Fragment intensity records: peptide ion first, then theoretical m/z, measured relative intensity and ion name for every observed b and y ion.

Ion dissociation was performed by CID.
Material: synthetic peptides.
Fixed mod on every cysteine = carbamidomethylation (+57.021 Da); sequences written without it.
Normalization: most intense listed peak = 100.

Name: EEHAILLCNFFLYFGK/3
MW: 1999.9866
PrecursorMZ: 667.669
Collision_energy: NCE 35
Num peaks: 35
204.134 6 y2
347.182 2 b6²⁺
351.203 25 y3
387.713 4 y6²⁺
396.151 1 b3
403.724 9 b7²⁺
461.247 6 y7²⁺
467.188 1 b4
483.739 16 b8²⁺
514.266 44 y4
518.269 10 y8²⁺
540.761 16 b9²⁺
580.273 19 b5
598.284 33 y9²⁺
614.295 93 b10²⁺
627.350 54 y5
654.826 8 y10²⁺
687.829 33 b11²⁺
693.357 13 b6
711.368 9 y11²⁺
744.371 35 b12²⁺
774.419 100 y6
803.429 3 y13²⁺
806.441 19 b7
825.903 29 b13²⁺
871.958 4 y14²⁺
899.437 25 b14²⁺
921.487 17 y7
927.948 3 b15²⁺
936.479 5 y15²⁺
966.471 9 b8
1035.530 21 y8
1080.514 4 b9
1195.560 6 y9
1227.583 2 b10

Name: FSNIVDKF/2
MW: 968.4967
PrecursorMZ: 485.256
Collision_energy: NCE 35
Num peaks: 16
166.086 44 y1
235.108 24 b2
294.181 17 y2
349.151 20 b3
368.205 4 y6²⁺
402.716 33 b7²⁺
409.208 37 y3
411.721 6 y7²⁺
462.235 83 b4
508.277 100 y4
561.303 23 b5
621.361 25 y5
676.330 17 b6
735.404 70 y6
804.425 66 b7
822.436 18 y7

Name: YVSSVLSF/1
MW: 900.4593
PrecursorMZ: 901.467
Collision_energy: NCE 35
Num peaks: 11
263.139 4 b2
350.171 13 b3
366.202 6 y3
437.203 15 b4
465.271 5 y4
536.271 66 b5
552.303 9 y5
639.335 28 y6
649.356 100 b6
736.388 85 b7
738.403 2 y7

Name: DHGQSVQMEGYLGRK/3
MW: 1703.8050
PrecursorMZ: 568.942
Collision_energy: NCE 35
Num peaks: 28
253.093 8 b2
310.115 3 b3
347.206 13 y6²⁺
360.235 10 y3
376.670 5 b7²⁺
411.727 5 y7²⁺
438.173 8 b4
442.190 5 b8²⁺
473.319 13 y4
477.247 13 y8²⁺
506.711 5 b9²⁺
525.205 5 b5
535.222 10 b10²⁺
541.277 21 y9²⁺
590.811 3 y10²⁺
616.754 8 b11²⁺
624.274 13 b6
634.327 10 y11²⁺
636.383 8 y5
673.296 8 b12²⁺
693.404 15 y6
698.356 10 y12²⁺
726.867 100 y13²⁺
752.332 15 b7
779.857 5 b14²⁺
822.447 10 y7
883.373 3 b8
953.487 5 y8

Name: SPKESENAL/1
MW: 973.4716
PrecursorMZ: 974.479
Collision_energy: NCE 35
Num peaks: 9
313.187 2 b3
442.230 14 b4
529.262 5 b5
658.304 22 b6
662.299 4 y6
772.347 23 b7
790.394 100 y7
843.384 71 b8
887.447 4 y8

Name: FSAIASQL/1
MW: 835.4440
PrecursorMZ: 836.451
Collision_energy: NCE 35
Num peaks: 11
260.160 2 y2
306.145 3 b3
347.193 5 y3
418.230 18 y4
419.229 10 b4
490.266 31 b5
531.314 16 y5
577.298 21 b6
602.351 13 y6
689.383 9 y7
705.357 100 b7

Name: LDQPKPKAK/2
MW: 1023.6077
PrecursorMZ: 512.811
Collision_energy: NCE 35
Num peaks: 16
218.150 7 y2
229.118 13 b2
334.726 3 y6²⁺
340.192 3 b6²⁺
357.177 20 b3
398.756 21 y7²⁺
439.758 9 b8²⁺
443.298 21 y4
454.230 6 b4
456.269 30 y8²⁺
571.393 6 y5
582.325 4 b5
668.445 100 y6
796.504 3 y7
807.472 17 b7
878.509 20 b8

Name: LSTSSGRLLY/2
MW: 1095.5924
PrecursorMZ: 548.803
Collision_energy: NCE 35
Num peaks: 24
182.081 38 y1
201.123 16 b2
295.165 26 y2
302.171 3 b3
345.182 3 b7²⁺
354.706 2 y6²⁺
389.203 5 b4
398.222 2 y7²⁺
401.725 14 b8²⁺
408.249 5 y3
448.745 84 y8²⁺
458.267 78 b9²⁺
476.235 9 b5
492.261 7 y9²⁺
533.257 3 b6
564.350 5 y4
621.372 50 y5
689.358 14 b7
708.404 40 y6
795.436 38 y7
802.442 57 b8
896.484 57 y8
915.526 100 b9
983.516 10 y9

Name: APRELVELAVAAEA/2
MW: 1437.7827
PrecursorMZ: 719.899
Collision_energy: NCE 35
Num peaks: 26
219.098 2 y2
290.135 5 y3
325.198 3 b3
361.172 13 y4
398.222 1 b7²⁺
454.241 1 b4
454.764 27 b8²⁺
460.240 12 y5
490.282 24 b9²⁺
531.277 10 y6
539.816 55 b10²⁺
567.325 6 b5
575.335 70 b11²⁺
610.854 100 b12²⁺
644.361 5 y7
666.393 21 b6
675.375 85 b13²⁺
684.380 8 y13²⁺
773.404 7 y8
795.436 14 b7
872.472 2 y9
908.520 23 b8
979.557 39 b9
1078.625 71 b10
1149.663 31 b11
1220.700 20 b12

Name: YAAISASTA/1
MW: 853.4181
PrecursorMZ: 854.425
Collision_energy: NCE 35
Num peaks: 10
306.145 6 b3
419.229 11 b4
436.204 22 y5
506.261 20 b5
549.288 28 y6
577.298 89 b6
620.325 16 y7
664.330 55 b7
691.362 2 y8
765.378 100 b8

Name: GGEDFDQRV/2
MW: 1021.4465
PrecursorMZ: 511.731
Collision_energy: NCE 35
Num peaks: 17
244.093 16 b3
274.187 31 y2
332.674 2 y5²⁺
359.120 34 b4
390.188 4 y6²⁺
402.246 93 y3
453.191 100 b8²⁺
454.709 24 y7²⁺
483.220 11 y8²⁺
506.188 6 b5
517.273 37 y4
621.215 23 b6
664.341 58 y5
749.274 12 b7
779.368 63 y6
905.375 11 b8
908.411 2 y7

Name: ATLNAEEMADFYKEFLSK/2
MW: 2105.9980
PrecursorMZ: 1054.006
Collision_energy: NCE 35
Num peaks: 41
347.229 10 y3
400.219 6 b4
471.256 7 b5
494.297 34 y4
600.299 9 b6
623.340 34 y5
624.319 13 y10²⁺
689.839 2 y11²⁺
729.341 18 b7
742.840 4 b13²⁺
751.435 43 y6
754.361 11 y12²⁺
807.361 15 b14²⁺
818.882 10 y13²⁺
854.400 27 y14²⁺
860.382 15 b8
880.895 7 b15²⁺
911.422 67 y15²⁺
914.498 53 y7
931.419 12 b9
937.438 6 b16²⁺
967.964 83 y16²⁺
980.953 8 b17²⁺
1018.488 15 y17²⁺
1046.446 17 b10
1061.567 48 y8
1176.594 90 y9
1193.514 10 b11
1247.631 100 y10
1356.578 11 b12
1378.671 88 y11
1484.673 4 b13
1507.714 73 y12
1613.715 33 b14
1636.756 50 y13
1707.793 18 y14
1760.784 19 b15
1821.836 7 y15
1873.868 26 b16
1934.920 3 y16
1960.900 6 b17

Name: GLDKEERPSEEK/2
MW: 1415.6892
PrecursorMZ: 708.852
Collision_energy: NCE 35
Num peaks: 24
276.155 13 y2
286.140 3 b3
373.196 1 y6²⁺
405.198 1 y3
414.235 5 b4
502.238 12 y8²⁺
543.277 23 b5
566.286 100 y9²⁺
571.278 18 b10²⁺
589.283 36 y5
623.799 38 y10²⁺
635.799 67 b11²⁺
672.320 23 b6
680.341 4 y11²⁺
745.384 36 y6
828.421 42 b7
874.427 46 y7
925.474 2 b8
1003.469 44 y8
1012.506 3 b9
1131.564 5 y9
1141.548 46 b10
1246.591 5 y10
1270.591 17 b11